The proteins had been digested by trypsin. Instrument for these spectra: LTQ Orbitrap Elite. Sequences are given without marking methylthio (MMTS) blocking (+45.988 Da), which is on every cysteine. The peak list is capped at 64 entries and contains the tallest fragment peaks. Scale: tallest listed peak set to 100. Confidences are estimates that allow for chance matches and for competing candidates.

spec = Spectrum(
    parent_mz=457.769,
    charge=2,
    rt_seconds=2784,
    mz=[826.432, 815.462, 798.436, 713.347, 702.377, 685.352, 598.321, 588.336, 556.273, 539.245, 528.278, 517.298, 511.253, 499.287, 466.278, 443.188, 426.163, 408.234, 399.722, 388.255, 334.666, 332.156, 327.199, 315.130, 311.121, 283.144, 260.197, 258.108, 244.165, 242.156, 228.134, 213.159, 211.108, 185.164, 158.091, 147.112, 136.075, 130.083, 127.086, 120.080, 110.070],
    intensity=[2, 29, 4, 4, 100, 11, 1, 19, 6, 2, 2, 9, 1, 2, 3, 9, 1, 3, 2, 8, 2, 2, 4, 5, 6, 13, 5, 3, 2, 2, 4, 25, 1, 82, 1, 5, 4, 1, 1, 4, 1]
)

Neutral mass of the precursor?
Computed: 913.523 Da. Method: (m/z − 1.00728) × 2.

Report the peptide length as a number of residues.
8 residues long.

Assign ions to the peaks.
{"147.112": "y1 +K", "260.197": "y2 +L", "388.255": "y3 +Q", "517.298": "y4 +E", "588.336": "y5 +A", "702.377": "y6 +N", "815.462": "y7 +L", "408.234": "y7 2+", "213.159": "b2 +VL", "327.199": "b3 +N", "499.287": "y4-H2O", "685.352": "y6-NH3", "798.436": "y7-NH3", "399.722": "y7-NH3 2+", "185.164": "a2", "228.134": "int LN", "258.108": "int EQ", "315.130": "int NAE", "443.188": "int NAEQ"}

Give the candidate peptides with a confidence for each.
1. VLNAEQLK: 99%

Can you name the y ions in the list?
y1, y2, y3, y4, y5, y6 and y7.

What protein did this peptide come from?
DUF148 domain-containing protein (HPBE_LOCUS19694, A0A183GC29), residues 125 to 132.

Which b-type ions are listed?
b2 and b3.